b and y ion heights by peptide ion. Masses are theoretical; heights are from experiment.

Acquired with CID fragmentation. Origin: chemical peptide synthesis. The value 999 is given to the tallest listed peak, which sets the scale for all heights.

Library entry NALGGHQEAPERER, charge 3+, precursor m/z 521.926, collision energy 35
175.119 | 23 (y1)
186.087 | 52 (b2)
230.635 | 8 (y3++)
275.640 | 1 (b6++)
295.156 | 1 (y4++)
299.171 | 118 (b3)
304.162 | 2 (y2)
343.683 | 12 (y5++)
356.193 | 13 (b4)
379.201 | 248 (y6++)
413.214 | 3 (b5)
439.709 | 1 (b9++)
443.723 | 14 (y7++)
460.263 | 615 (y3)
507.752 | 36 (y8++)
550.273 | 10 (b6)
576.281 | 41 (y9++)
589.305 | 1 (y4)
604.792 | 108 (y10++)
630.808 | 1 (b12++)
633.303 | 999 (y11++)
678.332 | 12 (b7)
686.358 | 22 (y5)
695.329 | 85 (b13++)
725.363 | 35 (y13++)
757.395 | 11 (y6)
807.374 | 63 (b8)
878.411 | 3 (b9)
886.438 | 1 (y7)
1014.496 | 1 (y8)
1104.507 | 2 (b11)
1265.598 | 1 (y11)

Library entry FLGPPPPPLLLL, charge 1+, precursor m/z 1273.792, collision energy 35
512.287 | 21 (b5)
568.407 | 31 (y5)
609.340 | 36 (b6)
665.460 | 208 (y6)
706.392 | 20 (b7)
762.512 | 562 (y7)
803.445 | 8 (b8)
859.565 | 827 (y8)
916.529 | 140 (b9)
956.618 | 778 (y9)
1013.639 | 693 (y10)
1029.613 | 531 (b10)
1126.723 | 20 (y11)
1142.697 | 999 (b11)

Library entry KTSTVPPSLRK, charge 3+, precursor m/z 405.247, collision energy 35
147.113 | 9 (y1)
152.111 | 1 (y2++)
159.095 | 1 (b3++)
208.653 | 1 (y3++)
209.618 | 1 (b4++)
230.150 | 12 (b2)
252.169 | 1 (y4++)
259.153 | 3 (b5++)
300.695 | 22 (y5++)
303.214 | 5 (y2)
307.679 | 22 (b6++)
317.182 | 4 (b3)
349.221 | 999 (y6++)
356.205 | 8 (b7++)
399.721 | 449 (b8++)
416.298 | 11 (y3)
418.230 | 29 (b4)
449.279 | 8 (y8++)
456.263 | 18 (b9++)
492.795 | 99 (y9++)
503.330 | 48 (y4)
517.298 | 282 (b5)
534.314 | 33 (b10++)
543.319 | 308 (y10++)
600.383 | 177 (y5)
614.351 | 9 (b6)
697.436 | 79 (y6)
711.404 | 1 (b7)
796.504 | 1 (y7)
798.436 | 1 (b8)
897.552 | 1 (y8)
911.520 | 1 (b9)

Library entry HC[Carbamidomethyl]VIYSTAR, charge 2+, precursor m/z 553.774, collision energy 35
175.119 | 21 (y1)
246.156 | 9 (y2)
255.628 | 1 (b4++)
298.097 | 443 (b2)
299.153 | 42 (y5++)
337.160 | 4 (b5++)
347.204 | 23 (y3)
397.165 | 128 (b3)
405.229 | 5 (y7++)
431.200 | 6 (b7++)
434.236 | 108 (y4)
466.718 | 3 (b8++)
485.245 | 99 (y8++)
510.249 | 154 (b4)
597.299 | 370 (y5)
673.313 | 61 (b5)
710.383 | 593 (y6)
760.345 | 12 (b6)
809.452 | 999 (y7)
861.392 | 13 (b7)
932.429 | 20 (b8)
969.482 | 582 (y8)

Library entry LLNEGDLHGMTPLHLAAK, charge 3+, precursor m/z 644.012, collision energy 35
201.639 | 3 (y4++)
218.150 | 7 (y2)
227.175 | 288 (b2)
270.169 | 10 (y5++)
289.187 | 15 (y3)
341.218 | 84 (b3)
375.237 | 122 (y7++)
402.271 | 14 (y4)
425.761 | 53 (y8++)
446.730 | 15 (b8++)
470.261 | 103 (b4)
491.281 | 6 (y9++)
519.792 | 41 (y10++)
527.282 | 13 (b5)
539.330 | 33 (y5)
540.761 | 40 (b10++)
588.321 | 149 (y11++)
591.285 | 98 (b11++)
644.863 | 1 (y12++)
652.414 | 25 (y6)
696.353 | 25 (b13++)
730.888 | 999 (y14++)
749.467 | 250 (y7)
755.393 | 9 (b7)
821.424 | 41 (b15++)
850.515 | 103 (y8)
856.943 | 42 (b16++)
892.452 | 78 (b8)
892.462 | 78 (b17++)
949.474 | 5 (b9)
981.555 | 16 (y9)
1038.576 | 95 (y10)
1080.514 | 16 (b10)
1181.562 | 37 (b11)
1288.719 | 10 (y12)

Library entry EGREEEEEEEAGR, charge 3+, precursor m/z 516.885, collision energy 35
172.090 | 16 (b3++)
175.119 | 52 (y1)
187.071 | 11 (b2)
216.614 | 22 (y4++)
232.140 | 420 (y2)
281.135 | 86 (y5++)
301.132 | 12 (b5++)
303.178 | 717 (y3)
343.172 | 30 (b3)
345.656 | 93 (y6++)
365.654 | 38 (b6++)
410.178 | 69 (y7++)
430.175 | 168 (b7++)
432.220 | 949 (y4)
472.215 | 100 (b4)
474.699 | 85 (y8++)
494.696 | 517 (b8++)
539.220 | 5 (y9++)
559.218 | 351 (b9++)
561.263 | 999 (y5)
601.258 | 73 (b5)
623.739 | 318 (b10++)
659.258 | 171 (b11++)
687.768 | 38 (b12++)
690.305 | 488 (y6)
710.303 | 38 (y12++)
730.300 | 133 (b6)
819.348 | 92 (y7)
859.343 | 156 (b7)
948.391 | 4 (y8)
988.385 | 78 (b8)
1077.433 | 2 (y9)
1117.428 | 14 (b9)

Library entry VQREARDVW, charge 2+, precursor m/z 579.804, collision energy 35
205.097 | 44 (y1)
228.134 | 20 (b2)
257.143 | 1 (b4++)
288.150 | 5 (y4++)
304.166 | 9 (y2)
323.669 | 3 (y5++)
370.712 | 71 (b6++)
384.235 | 49 (b3)
388.190 | 2 (y6++)
428.225 | 999 (b7++)
466.241 | 25 (y7++)
477.759 | 167 (b8++)
513.278 | 138 (b4)
530.270 | 40 (y8++)
575.294 | 4 (y4)
584.315 | 11 (b5)
646.331 | 128 (y5)
740.416 | 7 (b6)
775.373 | 71 (y6)
855.443 | 4 (b7)
931.474 | 6 (y7)
954.512 | 7 (b8)

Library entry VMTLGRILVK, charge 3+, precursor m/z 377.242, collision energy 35
147.113 | 5 (y1)
180.136 | 1 (y3++)
231.116 | 86 (b2)
236.678 | 1 (y4++)
246.181 | 2 (y2)
314.729 | 1 (y5++)
329.689 | 2 (b6++)
332.164 | 7 (b3)
343.240 | 23 (y6++)
359.265 | 3 (y3)
386.231 | 1 (b7++)
442.773 | 3 (b8++)
445.248 | 2 (b4)
450.305 | 999 (y8++)
472.349 | 3 (y4)
492.307 | 6 (b9++)
515.826 | 151 (y9++)
628.450 | 1 (y5)
658.370 | 1 (b6)
685.472 | 2 (y6)
771.455 | 1 (b7)
798.556 | 1 (y7)
884.539 | 1 (b8)